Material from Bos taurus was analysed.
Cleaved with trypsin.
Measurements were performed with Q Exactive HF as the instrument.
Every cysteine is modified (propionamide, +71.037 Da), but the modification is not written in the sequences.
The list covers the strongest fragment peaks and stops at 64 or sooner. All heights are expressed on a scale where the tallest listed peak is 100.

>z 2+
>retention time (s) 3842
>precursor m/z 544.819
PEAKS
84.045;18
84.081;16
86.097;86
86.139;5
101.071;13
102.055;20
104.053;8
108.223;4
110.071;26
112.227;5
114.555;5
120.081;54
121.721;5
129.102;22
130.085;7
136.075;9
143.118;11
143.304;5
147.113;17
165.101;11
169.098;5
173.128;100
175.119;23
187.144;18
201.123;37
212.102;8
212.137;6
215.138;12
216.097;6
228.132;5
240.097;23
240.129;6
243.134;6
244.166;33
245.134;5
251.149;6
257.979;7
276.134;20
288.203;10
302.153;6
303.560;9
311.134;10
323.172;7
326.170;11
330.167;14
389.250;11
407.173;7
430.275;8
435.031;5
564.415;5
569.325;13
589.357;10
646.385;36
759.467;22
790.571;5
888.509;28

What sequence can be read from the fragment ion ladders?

The neutral mass of the precursor (m/z 544.819, 2+) is 1087.623 Da.

y series read C-terminus first; origin at water plus a proton (19.018):
y1 175.119: +156.101 = R
y2 288.203: +113.084 = L/I
y3 389.250: +101.047 = T
y5 589.357: +200.107 = a gap consistent with L/I + S, or T + V
y6 646.385: +57.028 = G
y7 759.467: +113.082 = L/I
y8 888.509: +129.042 = E
From the last y ion up to MH+: 200.12 = a gap consistent with L/I + S, or T + V

We read the b series from the N-terminus, starting from a proton (1.007):
b2 201.123: +200.116 = a gap consistent with L/I + S, or T + V
b3 330.167: +129.044 = E

That gives <200.116>ELG<200.107>TLR; these steps do not settle the rest. Any L could be I.

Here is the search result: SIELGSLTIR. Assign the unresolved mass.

The gap of 200.116 is SI, calculated 200.116.
The gap of 200.107 is SL, calculated 200.116.
Whole peptide: calculated 1087.624 Da, measured 1087.623.

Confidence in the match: 99%
Annotated peaks: [(175.119, "y1"), (288.203, "y2"), (389.250, "y3"), (589.357, "y5"), (646.385, "y6"), (759.467, "y7"), (888.509, "y8"), (201.123, "b2"), (330.167, "b3"), (173.128, "a2"), (187.144, "int(LT-CO)"), (215.138, "int(LT)"), (243.134, "int(IE)"), (84.045, "immonium E-H2O"), (86.097, "immonium L/I"), (102.055, "immonium E")]